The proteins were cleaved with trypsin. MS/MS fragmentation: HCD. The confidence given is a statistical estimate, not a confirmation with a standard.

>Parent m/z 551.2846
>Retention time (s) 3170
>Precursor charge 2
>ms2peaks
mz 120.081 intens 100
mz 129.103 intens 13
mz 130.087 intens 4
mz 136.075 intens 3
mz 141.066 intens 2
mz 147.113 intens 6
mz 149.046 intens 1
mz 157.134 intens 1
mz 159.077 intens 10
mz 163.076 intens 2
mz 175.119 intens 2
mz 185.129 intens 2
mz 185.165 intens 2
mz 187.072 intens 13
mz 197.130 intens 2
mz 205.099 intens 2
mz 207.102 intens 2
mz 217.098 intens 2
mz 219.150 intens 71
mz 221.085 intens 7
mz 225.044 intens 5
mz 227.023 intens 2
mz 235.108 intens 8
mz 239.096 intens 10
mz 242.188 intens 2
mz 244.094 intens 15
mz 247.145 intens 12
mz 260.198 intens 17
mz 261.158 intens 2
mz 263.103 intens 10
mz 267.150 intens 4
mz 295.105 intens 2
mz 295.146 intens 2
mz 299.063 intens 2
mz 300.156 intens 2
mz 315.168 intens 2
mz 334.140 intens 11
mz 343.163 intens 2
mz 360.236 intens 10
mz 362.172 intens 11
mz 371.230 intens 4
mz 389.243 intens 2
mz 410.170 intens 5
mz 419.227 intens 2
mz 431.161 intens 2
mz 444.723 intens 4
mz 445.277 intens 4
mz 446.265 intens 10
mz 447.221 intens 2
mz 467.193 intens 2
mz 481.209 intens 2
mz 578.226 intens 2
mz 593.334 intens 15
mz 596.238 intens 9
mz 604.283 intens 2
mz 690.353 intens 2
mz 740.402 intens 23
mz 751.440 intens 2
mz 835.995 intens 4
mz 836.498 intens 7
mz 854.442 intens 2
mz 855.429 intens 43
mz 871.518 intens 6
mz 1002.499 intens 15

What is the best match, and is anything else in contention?
- VFDFFGQ[+0.9840]IK, confident

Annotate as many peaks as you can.
120.081 immonium F
219.150 a2
855.429 y7
740.402 y6
260.198 y2
593.334 y5
1002.499 y8
129.103 y1-H2O
187.072 internal-GQ[+0.9840]
247.145 b2
334.140 internal-FGQ[+0.9840]
362.172 b3
263.103 internal-FD
159.077 internal-GQ[+0.9840]-CO
446.265 y4
235.108 internal-FD-CO
147.113 y1
410.170 internal-FDF
130.087 y1-NH3
267.150 internal-FF-CO
371.230 y3-H2O
467.193 internal-DFFG
205.099 internal-FG
242.188 y2-H2O
481.209 internal-FFGQ[+0.9840]
295.146 internal-FF
300.156 internal-GQ[+0.9840]I
389.243 y3

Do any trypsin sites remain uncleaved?
No missed sites.

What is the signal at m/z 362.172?
m/z 362.172 is due to b3, that is, the first 3 residues (VFD), charge 1+.

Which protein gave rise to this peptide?
E3 ubiquitin-protein ligase NHLRC1 (NHLRC1, Q6VVB1), residues 200 to 208.

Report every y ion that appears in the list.
y1, y2, y3, y4, y5, y6, y7 and y8.